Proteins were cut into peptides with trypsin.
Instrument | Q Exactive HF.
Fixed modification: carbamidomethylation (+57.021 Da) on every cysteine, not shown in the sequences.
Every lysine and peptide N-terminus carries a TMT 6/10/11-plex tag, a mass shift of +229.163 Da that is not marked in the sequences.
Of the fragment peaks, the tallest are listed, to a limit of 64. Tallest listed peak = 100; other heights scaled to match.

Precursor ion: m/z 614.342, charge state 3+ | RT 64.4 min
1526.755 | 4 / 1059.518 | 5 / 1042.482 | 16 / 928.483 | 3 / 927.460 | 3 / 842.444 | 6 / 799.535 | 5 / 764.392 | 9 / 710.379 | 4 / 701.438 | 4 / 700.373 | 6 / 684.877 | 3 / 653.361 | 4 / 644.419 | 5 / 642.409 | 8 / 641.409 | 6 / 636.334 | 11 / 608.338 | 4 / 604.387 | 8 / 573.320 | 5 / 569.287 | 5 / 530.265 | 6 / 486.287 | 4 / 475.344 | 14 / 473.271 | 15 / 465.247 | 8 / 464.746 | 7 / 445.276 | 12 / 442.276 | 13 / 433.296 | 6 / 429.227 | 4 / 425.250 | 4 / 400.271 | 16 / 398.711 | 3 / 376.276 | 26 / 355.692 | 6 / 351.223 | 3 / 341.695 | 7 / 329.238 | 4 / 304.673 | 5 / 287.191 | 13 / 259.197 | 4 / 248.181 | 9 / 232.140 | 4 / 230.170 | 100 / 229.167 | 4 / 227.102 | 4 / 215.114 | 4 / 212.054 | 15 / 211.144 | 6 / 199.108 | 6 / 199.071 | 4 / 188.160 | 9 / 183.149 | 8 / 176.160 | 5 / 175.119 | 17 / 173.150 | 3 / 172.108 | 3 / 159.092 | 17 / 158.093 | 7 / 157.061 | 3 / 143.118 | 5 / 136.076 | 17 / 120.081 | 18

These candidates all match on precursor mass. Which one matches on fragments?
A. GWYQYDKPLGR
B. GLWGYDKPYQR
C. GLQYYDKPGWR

The answer is A.

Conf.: 0.99
Peaks accounted for: [(175.119, "y1"), (232.140, "y2"), (442.276, "y4"), (799.535, "y5"), (400.271, "y5(2+)"), (684.877, "y9(2+)"), (287.191, "b1"), (473.271, "b2"), (636.334, "b3"), (764.392, "b4"), (927.460, "b5"), (1042.482, "b6"), (700.373, "b7(2+)"), (158.093, "y1-17"), (215.114, "y2-17"), (425.250, "y4-17"), (259.197, "a1"), (445.276, "a2"), (608.338, "precursor-18(3+)"), (136.076, "imm(Y)"), (159.092, "imm(W)"), (230.170, "intact tag")]